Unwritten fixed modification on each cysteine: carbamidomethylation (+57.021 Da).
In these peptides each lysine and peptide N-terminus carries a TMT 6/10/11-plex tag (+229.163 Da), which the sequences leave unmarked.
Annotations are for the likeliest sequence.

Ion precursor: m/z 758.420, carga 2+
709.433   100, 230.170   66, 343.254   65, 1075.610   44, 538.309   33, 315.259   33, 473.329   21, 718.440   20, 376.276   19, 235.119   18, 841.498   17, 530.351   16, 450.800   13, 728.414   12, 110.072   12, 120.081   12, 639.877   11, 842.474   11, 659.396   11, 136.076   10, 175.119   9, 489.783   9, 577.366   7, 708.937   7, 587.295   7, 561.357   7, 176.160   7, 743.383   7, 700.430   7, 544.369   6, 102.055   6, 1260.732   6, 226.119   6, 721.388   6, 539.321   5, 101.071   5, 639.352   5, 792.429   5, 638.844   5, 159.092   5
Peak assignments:
102.055 → E immonium
110.072 → H immonium
230.170 → intact tag
235.119 → internal PH
315.259 → a1
343.254 → b1
376.276 → y1
473.329 → y2
489.783 → y7-H3PO4²⁺
530.351 → y3
538.309 → y8-H3PO4²⁺
577.366 → b3
587.295 → y8²⁺
659.396 → y4
709.433 → parent-H3PO4²⁺
728.414 → y5-H3PO4
841.498 → y6-H3PO4
1075.610 → y8-H3PO4
Candidate peptides: {"IPHLS[Phospho]EGPK": "99%"}
Mods: phosphorylation on S5
Monoisotopic mass: 1514.8264 Da
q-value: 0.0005
Species: Mus musculus
Order taken from the database: P2-H3, L4-S5

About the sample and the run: Taxonomy: Mus musculus. Experimental condition: material: liver; extract: phosphopeptides (IMAC enrichment). Enzymatic digestion was performed using trypsin. These are HCD spectra acquired on Q Exactive Plus.